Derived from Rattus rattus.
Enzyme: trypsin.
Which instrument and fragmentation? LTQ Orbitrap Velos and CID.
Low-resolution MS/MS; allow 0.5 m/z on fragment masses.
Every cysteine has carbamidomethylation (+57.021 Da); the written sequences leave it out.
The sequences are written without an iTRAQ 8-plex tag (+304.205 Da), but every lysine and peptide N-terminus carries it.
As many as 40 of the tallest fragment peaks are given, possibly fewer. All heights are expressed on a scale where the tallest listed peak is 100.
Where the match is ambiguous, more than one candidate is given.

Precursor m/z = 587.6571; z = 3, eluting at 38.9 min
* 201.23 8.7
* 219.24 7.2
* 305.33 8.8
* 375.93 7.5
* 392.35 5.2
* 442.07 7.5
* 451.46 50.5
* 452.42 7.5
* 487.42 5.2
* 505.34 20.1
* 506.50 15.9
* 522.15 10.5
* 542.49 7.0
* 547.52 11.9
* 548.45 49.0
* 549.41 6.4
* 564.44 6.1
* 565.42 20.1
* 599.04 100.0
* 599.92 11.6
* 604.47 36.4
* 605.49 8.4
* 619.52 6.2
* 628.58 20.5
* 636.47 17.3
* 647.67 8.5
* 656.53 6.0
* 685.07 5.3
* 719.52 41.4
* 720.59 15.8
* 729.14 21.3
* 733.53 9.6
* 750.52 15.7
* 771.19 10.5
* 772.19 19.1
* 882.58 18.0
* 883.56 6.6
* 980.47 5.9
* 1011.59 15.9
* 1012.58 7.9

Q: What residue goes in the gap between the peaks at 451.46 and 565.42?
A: Observed difference: 113.96. Matching residue: asparagine (N). Residue mass: 114.04.

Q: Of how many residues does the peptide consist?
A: A total of 10 residues.

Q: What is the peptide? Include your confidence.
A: SLVDYENANK, probability 0.99

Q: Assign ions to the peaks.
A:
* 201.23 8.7 ?
* 219.24 7.2 ?
* 305.33 8.8 ?
* 375.93 7.5 y4(2+)
* 392.35 5.2 b1
* 442.07 7.5 b5(2+)
* 451.46 50.5 y1
* 452.42 7.5 y1 13C
* 487.42 5.2 b2-H2O
* 505.34 20.1 b2
* 506.50 15.9 ?
* 522.15 10.5 y6(2+)
* 542.49 7.0 ?
* 547.52 11.9 ?
* 548.45 49.0 y2-NH3
* 549.41 6.4 y2-NH3 13C
* 564.44 6.1 ?
* 565.42 20.1 y2
* 599.04 100.0 b8(2+)
* 599.92 11.6 ?
* 604.47 36.4 b3
* 605.49 8.4 b3 13C
* 619.52 6.2 y3-NH3
* 628.58 20.5 ?
* 636.47 17.3 y3
* 647.67 8.5 ?
* 656.53 6.0 ?
* 685.07 5.3 ?
* 719.52 41.4 b4
* 720.59 15.8 b4 13C
* 729.14 21.3 ?
* 733.53 9.6 y4-NH3
* 750.52 15.7 y4
* 771.19 10.5 ?
* 772.19 19.1 ?
* 882.58 18.0 b5
* 883.56 6.6 b5 13C
* 980.47 5.9 ?
* 1011.59 15.9 b6
* 1012.58 7.9 b6 13C

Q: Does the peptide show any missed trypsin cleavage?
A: No.

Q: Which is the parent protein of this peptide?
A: Sorting nexin (Snx6, F7FPM8, Rattus norvegicus), residues 324 to 333.